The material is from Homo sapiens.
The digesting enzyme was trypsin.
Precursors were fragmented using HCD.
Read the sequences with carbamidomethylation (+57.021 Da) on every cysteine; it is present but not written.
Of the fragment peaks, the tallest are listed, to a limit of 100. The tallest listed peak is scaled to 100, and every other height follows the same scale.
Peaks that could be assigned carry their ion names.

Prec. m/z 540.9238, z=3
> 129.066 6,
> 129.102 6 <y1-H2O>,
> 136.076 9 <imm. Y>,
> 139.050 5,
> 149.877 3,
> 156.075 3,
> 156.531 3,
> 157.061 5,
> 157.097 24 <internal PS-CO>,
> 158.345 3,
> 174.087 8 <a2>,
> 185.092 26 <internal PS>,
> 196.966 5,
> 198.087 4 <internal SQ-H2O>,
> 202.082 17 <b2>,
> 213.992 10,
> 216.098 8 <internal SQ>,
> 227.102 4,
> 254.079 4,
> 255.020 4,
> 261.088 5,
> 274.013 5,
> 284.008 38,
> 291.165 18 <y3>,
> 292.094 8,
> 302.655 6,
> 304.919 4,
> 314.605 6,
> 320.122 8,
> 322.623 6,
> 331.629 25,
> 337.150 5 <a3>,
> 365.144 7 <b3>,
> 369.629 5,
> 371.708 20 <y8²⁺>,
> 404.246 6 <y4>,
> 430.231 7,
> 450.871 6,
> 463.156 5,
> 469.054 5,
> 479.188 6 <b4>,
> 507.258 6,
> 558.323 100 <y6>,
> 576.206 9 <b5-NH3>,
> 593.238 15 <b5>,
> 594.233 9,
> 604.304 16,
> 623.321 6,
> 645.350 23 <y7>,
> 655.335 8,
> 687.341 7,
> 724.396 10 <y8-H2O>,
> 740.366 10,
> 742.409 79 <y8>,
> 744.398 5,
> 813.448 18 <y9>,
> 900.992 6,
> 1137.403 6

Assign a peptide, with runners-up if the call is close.
- NSYNNSQAPSPGLGSK [99%]

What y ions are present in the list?
y3, y4, y6, y7, y8 and y9.

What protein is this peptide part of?
AF4/FMR2 family member 4 (AFF4, Q9UHB7), residues 1034 to 1049.

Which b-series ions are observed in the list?
b2, b3, b4 and b5.

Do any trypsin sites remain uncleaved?
No missed sites.